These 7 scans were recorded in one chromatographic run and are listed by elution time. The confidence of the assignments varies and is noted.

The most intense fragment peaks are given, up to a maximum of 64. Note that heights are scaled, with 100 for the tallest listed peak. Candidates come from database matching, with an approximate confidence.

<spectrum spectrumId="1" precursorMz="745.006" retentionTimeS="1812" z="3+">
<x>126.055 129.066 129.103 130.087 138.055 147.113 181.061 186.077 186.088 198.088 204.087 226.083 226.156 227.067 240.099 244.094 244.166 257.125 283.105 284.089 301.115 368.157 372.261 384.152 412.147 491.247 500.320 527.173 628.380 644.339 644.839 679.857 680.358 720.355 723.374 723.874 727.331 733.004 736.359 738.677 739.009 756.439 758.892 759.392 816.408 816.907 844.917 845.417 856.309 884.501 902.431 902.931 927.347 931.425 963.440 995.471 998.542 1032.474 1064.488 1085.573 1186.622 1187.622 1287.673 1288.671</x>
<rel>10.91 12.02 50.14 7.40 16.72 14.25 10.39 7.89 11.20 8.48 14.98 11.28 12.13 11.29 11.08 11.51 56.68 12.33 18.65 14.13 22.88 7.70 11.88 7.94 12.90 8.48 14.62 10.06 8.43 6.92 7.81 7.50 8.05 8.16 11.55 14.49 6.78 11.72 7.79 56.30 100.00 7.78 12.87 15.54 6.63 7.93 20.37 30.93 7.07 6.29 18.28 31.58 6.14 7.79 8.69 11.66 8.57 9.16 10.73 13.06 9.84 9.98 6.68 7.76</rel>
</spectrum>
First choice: QN[Deamidated]GQDGDASATTSNQQQGPSLK (probable, 95%)
Measured neutral mass: 2231.996 Da
Assignments:
129.103,y1-H2O
130.087,y1-NH3
147.113,y1
226.083,b2-H2O
227.067,b2-NH3
244.094,b2
283.105,b3-H2O
284.089,b3-NH3
301.115,b3
412.147,b4-NH3
527.173,b5-NH3
644.839,y12²⁺
680.358,y13²⁺
723.874,y14²⁺
739.009,precursor-H2O³⁺
759.392,y15²⁺
816.907,y16²⁺
845.417,y17²⁺
856.309,b9-H2O
902.931,y18²⁺
927.347,b10-H2O
995.471,y20²⁺
1187.622,y11
1288.671,y12

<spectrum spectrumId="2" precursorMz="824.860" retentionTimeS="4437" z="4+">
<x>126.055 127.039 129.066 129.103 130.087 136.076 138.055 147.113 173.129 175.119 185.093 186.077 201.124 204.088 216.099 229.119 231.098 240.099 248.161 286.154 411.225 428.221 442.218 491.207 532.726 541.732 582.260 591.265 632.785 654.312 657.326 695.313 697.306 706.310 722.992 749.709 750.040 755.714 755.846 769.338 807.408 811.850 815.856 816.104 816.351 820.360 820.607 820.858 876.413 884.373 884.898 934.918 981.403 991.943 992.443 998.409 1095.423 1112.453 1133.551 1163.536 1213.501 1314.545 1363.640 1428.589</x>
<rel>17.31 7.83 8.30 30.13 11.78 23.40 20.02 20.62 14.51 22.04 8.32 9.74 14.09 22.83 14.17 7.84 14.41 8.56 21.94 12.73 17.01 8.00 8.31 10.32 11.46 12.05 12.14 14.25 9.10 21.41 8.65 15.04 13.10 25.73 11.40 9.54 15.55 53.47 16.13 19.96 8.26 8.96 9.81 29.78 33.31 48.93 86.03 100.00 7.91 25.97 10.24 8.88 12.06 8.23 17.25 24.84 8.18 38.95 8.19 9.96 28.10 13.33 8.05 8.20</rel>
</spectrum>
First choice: RES[Phospho]KDGEVTVTEVEQTNTTNNDDGGEYTK (probable, 95%)
Measured neutral mass: 3295.411 Da
Assignments:
129.103,y1-H2O
130.087,y1-NH3
136.076,Imm-Y
147.113,y1
173.129,int VT-CO
201.124,int VT
216.099,int TN
229.119,int EV
231.098,int TE
248.161,y2
286.154,b2
411.225,y3
442.218,b8-H3PO4²⁺
491.207,b8²⁺
532.726,b9-H2O²⁺
541.732,b9²⁺
582.260,b10-H2O²⁺
591.265,b10²⁺
632.785,b11-H2O²⁺
654.312,y6
657.326,b12-H3PO4²⁺
695.313,b18³⁺
697.306,b12-H2O²⁺
706.310,b12²⁺
755.846,b13²⁺
769.338,y7
811.850,b14-NH3²⁺
820.360,b14²⁺
820.607,precursor-NH3⁴⁺
820.858,precursor-NH3⁴⁺+i
884.373,y8
934.918,b16²⁺
981.403,b8
991.943,b17²⁺
992.443,b17²⁺+i
998.409,y9
1095.423,y10-NH3
1112.453,y10
1213.501,y11
1314.545,y12
1428.589,y13

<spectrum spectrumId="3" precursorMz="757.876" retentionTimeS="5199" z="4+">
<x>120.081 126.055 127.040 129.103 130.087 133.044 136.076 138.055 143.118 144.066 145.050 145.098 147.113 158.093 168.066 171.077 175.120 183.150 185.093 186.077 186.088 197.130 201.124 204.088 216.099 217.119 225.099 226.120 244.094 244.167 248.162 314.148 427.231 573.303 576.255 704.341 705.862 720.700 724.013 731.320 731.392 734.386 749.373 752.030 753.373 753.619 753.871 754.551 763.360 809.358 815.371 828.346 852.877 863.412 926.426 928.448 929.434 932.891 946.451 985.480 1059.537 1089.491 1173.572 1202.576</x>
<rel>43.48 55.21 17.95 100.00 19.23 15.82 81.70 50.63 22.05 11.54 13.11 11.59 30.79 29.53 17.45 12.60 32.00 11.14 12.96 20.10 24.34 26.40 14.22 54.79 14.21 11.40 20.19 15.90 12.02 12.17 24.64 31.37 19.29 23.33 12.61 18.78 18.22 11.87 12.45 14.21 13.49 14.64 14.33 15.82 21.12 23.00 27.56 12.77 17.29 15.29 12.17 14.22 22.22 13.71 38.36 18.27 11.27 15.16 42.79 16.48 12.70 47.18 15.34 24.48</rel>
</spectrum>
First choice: HSHVDHN[Deamidated]SKPLETTGTLNLNQGFHDTK (likely, 80%)
Measured neutral mass: 3027.475 Da
Assignments:
120.081,Imm-F
129.103,y1-H2O
130.087,y1-NH3
147.113,y1
225.099,b2
248.162,y2
576.255,b5
704.341,y6
734.386,y20³⁺
753.373,precursor-H2O⁴⁺
753.619,precursor-NH3⁴⁺
753.871,precursor-NH3⁴⁺+i
815.371,y7-NH3
828.346,b7
863.412,b16-NH3²⁺
928.448,b17²⁺
946.451,y8
985.480,b18²⁺
1059.537,y9
1173.572,y10

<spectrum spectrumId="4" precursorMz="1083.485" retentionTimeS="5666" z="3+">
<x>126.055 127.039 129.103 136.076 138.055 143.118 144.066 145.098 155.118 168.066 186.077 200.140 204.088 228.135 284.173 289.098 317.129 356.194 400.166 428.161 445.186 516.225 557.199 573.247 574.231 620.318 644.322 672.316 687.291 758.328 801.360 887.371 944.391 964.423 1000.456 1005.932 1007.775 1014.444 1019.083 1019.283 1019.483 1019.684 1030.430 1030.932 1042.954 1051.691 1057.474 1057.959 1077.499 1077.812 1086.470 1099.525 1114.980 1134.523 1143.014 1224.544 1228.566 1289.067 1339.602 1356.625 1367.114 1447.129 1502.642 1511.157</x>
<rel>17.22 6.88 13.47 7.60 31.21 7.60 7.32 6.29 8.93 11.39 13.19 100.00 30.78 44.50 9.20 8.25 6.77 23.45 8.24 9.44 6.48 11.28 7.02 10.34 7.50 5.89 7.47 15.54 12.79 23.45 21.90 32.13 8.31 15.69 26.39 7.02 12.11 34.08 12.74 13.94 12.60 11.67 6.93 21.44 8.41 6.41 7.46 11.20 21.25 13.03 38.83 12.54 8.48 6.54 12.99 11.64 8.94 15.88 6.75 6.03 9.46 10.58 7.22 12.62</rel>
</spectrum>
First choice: [Carbamidomethyl]-AVQC[Carbamidomethyl]GVEYIGSPSGSNNDQEVIEAC[Carbamidomethyl]NEHK (likely, 75%)
Measured neutral mass: 3247.433 Da
Assignments:
129.103,y1-H2O
136.076,Imm-Y
200.140,a2
228.135,b2
284.173,y2
289.098,int QC[Carbamidomethyl]
317.129,int C[Carbamidomethyl]GV
356.194,b3
445.186,int VQC[Carbamidomethyl]G
516.225,b4
573.247,b5
644.322,a6
672.316,b6
687.291,y5
758.328,y6
801.360,b7
887.371,y7
964.423,b8
1000.456,y8
1005.932,y18-NH3²⁺
1007.775,y27³⁺
1014.444,y18²⁺
1057.959,y19²⁺
1077.499,b9
1077.812,precursor-NH3³⁺
1086.470,y20²⁺
1099.525,y9
1134.523,b10
1143.014,y21²⁺
1224.544,y22²⁺
1228.566,y10
1289.067,y23²⁺
1339.602,y11-NH3
1356.625,y11
1367.114,y25²⁺
1447.129,y26²⁺
1502.642,y27-NH3²⁺
1511.157,y27²⁺

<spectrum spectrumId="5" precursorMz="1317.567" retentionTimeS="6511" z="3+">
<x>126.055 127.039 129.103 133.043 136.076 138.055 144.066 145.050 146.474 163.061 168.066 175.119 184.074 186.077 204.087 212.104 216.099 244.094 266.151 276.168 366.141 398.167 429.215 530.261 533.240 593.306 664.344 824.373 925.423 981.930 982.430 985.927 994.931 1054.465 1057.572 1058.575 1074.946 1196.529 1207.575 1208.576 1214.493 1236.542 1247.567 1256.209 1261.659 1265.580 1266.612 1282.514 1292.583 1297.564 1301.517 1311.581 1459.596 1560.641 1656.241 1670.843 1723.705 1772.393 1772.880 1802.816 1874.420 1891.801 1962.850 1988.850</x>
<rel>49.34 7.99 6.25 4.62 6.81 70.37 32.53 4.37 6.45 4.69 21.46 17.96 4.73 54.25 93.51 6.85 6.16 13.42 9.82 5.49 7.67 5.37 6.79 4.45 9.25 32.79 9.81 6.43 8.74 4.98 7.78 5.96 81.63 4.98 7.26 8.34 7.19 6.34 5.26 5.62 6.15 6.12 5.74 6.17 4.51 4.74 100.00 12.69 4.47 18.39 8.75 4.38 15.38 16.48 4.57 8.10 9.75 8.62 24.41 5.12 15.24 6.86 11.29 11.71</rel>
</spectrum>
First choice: [Carbamidomethyl]-ADPNGEGPAALHVEQC[Carbamidomethyl]VC[Carbamidomethyl]PPAYTGTSC[Carbamidomethyl]ETC[Carbamidomethyl]APGYTR (unlikely, 35%)
Measured neutral mass: 3949.679 Da
Assignments:
133.043,Imm-C(cam)
136.076,Imm-Y
175.119,y1
216.099,a2
244.094,b2
266.151,int PPA
276.168,y2
398.167,int PNGE
429.215,int PPAY
530.261,int PPAYT
593.306,y5
664.344,y6
824.373,y7
925.423,y8
981.930,b18²⁺
982.430,b18²⁺+i
985.927,y18-H2O²⁺
994.931,y18²⁺
1054.465,y9
1074.946,y19²⁺
1214.493,y10
1236.542,y34³⁺
1301.517,y11
1459.596,y13
1560.641,y14
1723.705,y15
1802.816,b17
1891.801,y17
1962.850,b18
1988.850,y18

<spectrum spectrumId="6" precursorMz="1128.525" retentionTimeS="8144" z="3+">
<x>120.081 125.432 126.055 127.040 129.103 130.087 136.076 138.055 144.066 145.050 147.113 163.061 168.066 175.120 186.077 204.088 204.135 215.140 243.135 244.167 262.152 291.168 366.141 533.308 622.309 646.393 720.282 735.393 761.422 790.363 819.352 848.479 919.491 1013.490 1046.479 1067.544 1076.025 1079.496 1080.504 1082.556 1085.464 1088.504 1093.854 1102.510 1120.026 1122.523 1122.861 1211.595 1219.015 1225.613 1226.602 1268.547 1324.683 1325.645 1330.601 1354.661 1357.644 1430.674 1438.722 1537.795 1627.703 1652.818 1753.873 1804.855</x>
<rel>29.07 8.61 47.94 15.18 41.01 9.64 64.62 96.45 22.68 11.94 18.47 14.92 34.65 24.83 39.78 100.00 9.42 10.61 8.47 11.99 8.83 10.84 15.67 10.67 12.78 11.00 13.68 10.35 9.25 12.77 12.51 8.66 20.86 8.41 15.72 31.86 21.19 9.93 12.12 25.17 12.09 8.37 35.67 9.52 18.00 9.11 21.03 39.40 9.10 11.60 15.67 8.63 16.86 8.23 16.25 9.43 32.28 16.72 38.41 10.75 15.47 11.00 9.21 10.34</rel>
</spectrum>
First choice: FPTSLGGHGSDAVHTDPDYSC[Carbamidomethyl]AYVIITTESGK via the M+1 peak (probable, 90%)
Measured neutral mass: 3382.553 Da (M+1 peak)
Assignments:
120.081,Imm-F
129.103,y1-H2O
130.087,y1-NH3
136.076,Imm-Y
147.113,y1
204.135,y2
291.168,y3
622.309,y6
735.393,y7
790.363,b16²⁺
848.479,y8
1120.026,y20-NH3²⁺
1122.523,precursor-NH3³⁺
1122.861,precursor-NH3³⁺+i
1226.602,b13

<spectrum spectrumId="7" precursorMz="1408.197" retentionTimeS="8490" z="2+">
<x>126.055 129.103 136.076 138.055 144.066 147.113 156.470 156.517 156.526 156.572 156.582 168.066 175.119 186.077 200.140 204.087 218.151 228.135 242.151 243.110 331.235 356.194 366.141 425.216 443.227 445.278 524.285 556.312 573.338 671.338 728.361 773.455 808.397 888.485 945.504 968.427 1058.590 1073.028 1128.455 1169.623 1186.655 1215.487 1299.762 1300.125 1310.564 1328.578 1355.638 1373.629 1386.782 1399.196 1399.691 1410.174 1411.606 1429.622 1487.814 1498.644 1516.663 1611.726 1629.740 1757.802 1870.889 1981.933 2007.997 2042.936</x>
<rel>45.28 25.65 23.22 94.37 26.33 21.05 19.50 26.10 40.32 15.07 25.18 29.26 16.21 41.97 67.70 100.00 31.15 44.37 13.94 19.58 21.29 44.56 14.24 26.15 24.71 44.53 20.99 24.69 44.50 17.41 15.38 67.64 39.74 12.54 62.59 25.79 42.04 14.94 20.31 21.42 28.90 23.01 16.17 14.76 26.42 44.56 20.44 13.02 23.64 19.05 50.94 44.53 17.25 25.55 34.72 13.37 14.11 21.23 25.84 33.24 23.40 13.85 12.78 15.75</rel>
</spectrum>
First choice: unknown
Measured neutral mass: 2814.379 Da

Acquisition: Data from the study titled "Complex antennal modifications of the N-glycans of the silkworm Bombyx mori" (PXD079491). The sample originates from Bombyx mori. The sample: extract: HILIC glycopeptide enrichment, trypsin in-solution digest. Proteins were proteolysed with trypsin. Fragmentation was carried out by HCD, with Q Exactive HF as the instrument.